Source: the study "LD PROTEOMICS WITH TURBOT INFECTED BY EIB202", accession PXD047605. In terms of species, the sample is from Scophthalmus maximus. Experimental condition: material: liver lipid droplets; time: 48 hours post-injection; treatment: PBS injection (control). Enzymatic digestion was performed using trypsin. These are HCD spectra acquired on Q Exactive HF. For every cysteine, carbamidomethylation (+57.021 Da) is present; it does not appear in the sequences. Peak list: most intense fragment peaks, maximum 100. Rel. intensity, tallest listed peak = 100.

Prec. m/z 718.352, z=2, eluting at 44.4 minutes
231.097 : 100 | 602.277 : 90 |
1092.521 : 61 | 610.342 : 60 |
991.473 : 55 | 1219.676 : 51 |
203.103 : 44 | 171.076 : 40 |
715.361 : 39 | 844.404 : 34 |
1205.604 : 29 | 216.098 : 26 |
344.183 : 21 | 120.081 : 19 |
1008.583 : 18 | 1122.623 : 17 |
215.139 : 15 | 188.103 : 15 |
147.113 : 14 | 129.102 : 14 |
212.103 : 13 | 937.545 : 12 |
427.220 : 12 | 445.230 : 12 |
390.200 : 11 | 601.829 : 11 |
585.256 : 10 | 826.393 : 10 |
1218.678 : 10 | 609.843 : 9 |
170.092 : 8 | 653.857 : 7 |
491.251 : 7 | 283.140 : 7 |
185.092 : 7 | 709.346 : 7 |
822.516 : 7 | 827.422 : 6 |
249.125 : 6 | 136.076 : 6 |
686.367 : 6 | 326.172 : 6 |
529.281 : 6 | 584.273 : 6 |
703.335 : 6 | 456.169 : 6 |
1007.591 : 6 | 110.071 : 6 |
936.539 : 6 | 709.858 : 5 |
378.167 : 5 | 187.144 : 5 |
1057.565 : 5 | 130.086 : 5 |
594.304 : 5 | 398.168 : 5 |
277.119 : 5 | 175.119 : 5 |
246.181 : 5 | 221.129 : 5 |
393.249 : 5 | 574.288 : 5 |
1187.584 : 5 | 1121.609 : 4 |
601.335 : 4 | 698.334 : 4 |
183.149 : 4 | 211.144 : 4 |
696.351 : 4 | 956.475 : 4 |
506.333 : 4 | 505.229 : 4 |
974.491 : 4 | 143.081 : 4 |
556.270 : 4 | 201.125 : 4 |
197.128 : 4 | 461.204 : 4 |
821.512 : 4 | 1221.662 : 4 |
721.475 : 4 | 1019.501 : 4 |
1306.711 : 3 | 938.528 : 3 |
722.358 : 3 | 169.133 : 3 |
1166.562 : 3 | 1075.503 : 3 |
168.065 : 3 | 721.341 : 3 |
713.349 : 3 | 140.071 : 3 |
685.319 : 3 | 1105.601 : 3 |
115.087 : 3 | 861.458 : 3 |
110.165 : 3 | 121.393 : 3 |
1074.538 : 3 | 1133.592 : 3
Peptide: TELTFELPDNEK
Estimated confidence: confident
Modifications: none | Bonds covered: 9 of 11 | Neutral mass: 1434.689 Da | Order not fixed by the main ion series: T1-E2, N10-E11
Annotation: imm. F (120.081), y1-H2O (129.102), y1-NH3 (130.086), y1 (147.113), LP-CO internal (183.149), LT-CO internal (187.144), LT-H2O internal (197.128), a2 (203.103), LP internal (211.144), LT internal (215.139), TF-CO internal (221.129), b2 (231.097), TF internal (249.125), FE internal (277.119), b3-H2O (326.172), b3 (344.183), TFE internal (378.167), y3 (390.200), b4-H2O (427.220), b4 (445.230), PDNE internal (456.169), ELTF internal (491.251), y4 (505.229), b5-H2O (574.288), y5-H2O (584.273), y5-NH3 (585.256), y10-H2O(2+) (594.304), y5 (602.277), y6-NH3 (698.334), b6-H2O (703.335), p-H2O(2+) (709.346), y6 (715.361), b6 (721.341), y7-H2O (826.393), y7 (844.404), y8 (991.473), y9-NH3 (1075.503), y9 (1092.521), y10-H2O (1187.584), y10 (1205.604)